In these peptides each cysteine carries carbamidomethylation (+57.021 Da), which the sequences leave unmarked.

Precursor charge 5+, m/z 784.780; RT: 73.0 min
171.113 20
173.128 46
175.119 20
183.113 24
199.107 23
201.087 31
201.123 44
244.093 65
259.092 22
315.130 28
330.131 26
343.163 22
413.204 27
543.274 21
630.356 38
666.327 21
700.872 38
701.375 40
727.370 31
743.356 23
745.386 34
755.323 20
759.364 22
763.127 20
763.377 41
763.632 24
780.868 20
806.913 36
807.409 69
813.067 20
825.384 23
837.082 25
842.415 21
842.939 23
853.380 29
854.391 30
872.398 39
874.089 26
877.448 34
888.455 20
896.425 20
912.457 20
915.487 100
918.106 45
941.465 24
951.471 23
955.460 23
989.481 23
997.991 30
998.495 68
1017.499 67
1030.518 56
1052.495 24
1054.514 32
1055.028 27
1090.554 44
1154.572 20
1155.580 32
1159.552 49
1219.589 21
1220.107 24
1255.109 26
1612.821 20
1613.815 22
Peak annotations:
mz,ion
175.119,y(1)
630.356,y(5)
745.386,y(6)
915.487,y(8)
1030.518,y(9)
1159.552,y(10)
700.872,y(12)^2
1612.821,y(14)
806.913,y(14)^2
997.991,y(18)^2
1154.572,y(21)^2
813.067,y(22)^3
201.123,b(2)
543.274,b(5)
743.356,b(7)
872.398,b(8)
727.370,y(6)-H2O
989.481,y(18)-NH3^2
183.113,b(2)-H2O
854.391,b(8)-H2O
1052.495,b(10)-H2O
173.128,a(2)
171.113,internal GI
199.107,internal PT
201.087,internal AE
244.093,internal DQ
259.092,internal EE
315.130,internal DQA
330.131,internal AEE
343.163,internal VDQ
413.204,internal PTVD
701.375,y(12)^2 isotope
807.409,y(14)^2 isotope
998.495,y(18)^2 isotope
1613.815,y(14) isotope
Proposed peptide: VTVDQAEEPTVDQAEEAISSHAPDLKEN[Deamidated]GIDTEKPR
Chance of being right: 90%
Monoisotopic mass: 3918.8607 Da; Matched intensity: 61%; Cleavages seen: 15 of 35; Neutral mass: 3918.864 Da; Order taken from the database: V1-T2, V3-Q5, A6-E7, P9-A14, E16-I18, S19-A22, P23-D24, L25-K26, G29-I30, T32-P35

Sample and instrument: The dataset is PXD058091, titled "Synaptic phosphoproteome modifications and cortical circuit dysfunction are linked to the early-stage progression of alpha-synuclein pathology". Sample origin: Mus musculus. Mice were injected in the cortex or striatum with mouse alpha-synuclein preformed fibrils (PFFs) or monomeric alpha-synuclein as control to model early synucleinopathy. Phosphoproteomics of sensorimotor cortex homogenates 3 months post-injection compares PFF- versus monomer-injected animals for each injection site. Recorded for this sample: strain: C57; material: sensorimotor cortex homogenate; treatment: alpha-synuclein preformed fibrils; time: 3 months post-injection; extract: phosphopeptide enrichment (PolyMAC). Digestion: trypsin. For these measurements the instrument was Orbitrap Fusion Lumos and fragmentation was done by HCD.